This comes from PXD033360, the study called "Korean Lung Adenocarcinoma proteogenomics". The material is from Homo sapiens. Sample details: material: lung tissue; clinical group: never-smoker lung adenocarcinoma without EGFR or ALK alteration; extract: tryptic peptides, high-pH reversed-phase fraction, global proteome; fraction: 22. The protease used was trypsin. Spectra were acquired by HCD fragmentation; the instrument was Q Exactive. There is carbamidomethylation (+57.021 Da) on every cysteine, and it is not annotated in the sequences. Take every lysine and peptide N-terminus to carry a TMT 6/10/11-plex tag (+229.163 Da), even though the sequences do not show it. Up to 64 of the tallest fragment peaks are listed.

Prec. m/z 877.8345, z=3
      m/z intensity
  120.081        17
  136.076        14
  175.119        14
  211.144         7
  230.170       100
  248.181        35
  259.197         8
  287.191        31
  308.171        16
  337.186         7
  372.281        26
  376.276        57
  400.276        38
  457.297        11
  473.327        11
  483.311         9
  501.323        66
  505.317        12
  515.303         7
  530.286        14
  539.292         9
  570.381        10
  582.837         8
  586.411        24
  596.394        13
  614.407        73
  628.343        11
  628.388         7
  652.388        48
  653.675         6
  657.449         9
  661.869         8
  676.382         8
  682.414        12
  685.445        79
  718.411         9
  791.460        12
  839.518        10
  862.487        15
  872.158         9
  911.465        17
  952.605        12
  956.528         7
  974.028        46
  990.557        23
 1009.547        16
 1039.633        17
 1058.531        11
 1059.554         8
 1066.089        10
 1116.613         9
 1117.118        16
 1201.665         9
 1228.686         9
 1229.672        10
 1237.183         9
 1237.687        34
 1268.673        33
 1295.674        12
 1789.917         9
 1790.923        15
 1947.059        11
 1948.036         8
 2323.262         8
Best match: GLTLAPGLSPARPLFGSDFEK, probability 0.99
Molecular formula: C116[13C]8H197N27[15N]2O33 | Precursor error: -0.8 ppm | Intensity explained: 71% | Backbone bonds with an ion: 14 of 20 | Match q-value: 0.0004 | Protein: Interferon regulatory factor 2-binding protein 1 (IRF2BP1, Q8IU81) | Taxon: Homo sapiens | Neutral mass: 2630.482 Da | Residues the ladder does not order: P6-G7, P10-R12, P13-L14, G16-D18
Identified fragments: {"376.276": "y1", "505.317": "y2", "652.388": "y3", "911.465": "y6", "1058.531": "y7", "1268.673": "y9", "1947.059": "y16", "974.028": "y16^2+", "1009.547": "y17^2+", "1066.089": "y18^2+", "1116.613": "y19^2+", "287.191": "b1", "400.276": "b2", "501.323": "b3", "614.407": "b4", "685.445": "b5", "839.518": "b7", "952.605": "b8", "1039.633": "b9", "682.414": "b12^2+", "990.557": "b18^2+", "483.311": "b3-H2O", "596.394": "b4-H2O", "259.197": "a1", "372.281": "a2", "473.327": "a3", "586.411": "a4", "657.449": "a5", "872.158": "parent-NH3^3+", "211.144": "internal PL", "120.081": "F immonium", "230.170": "whole tag", "1117.118": "y19^2+ isotope"}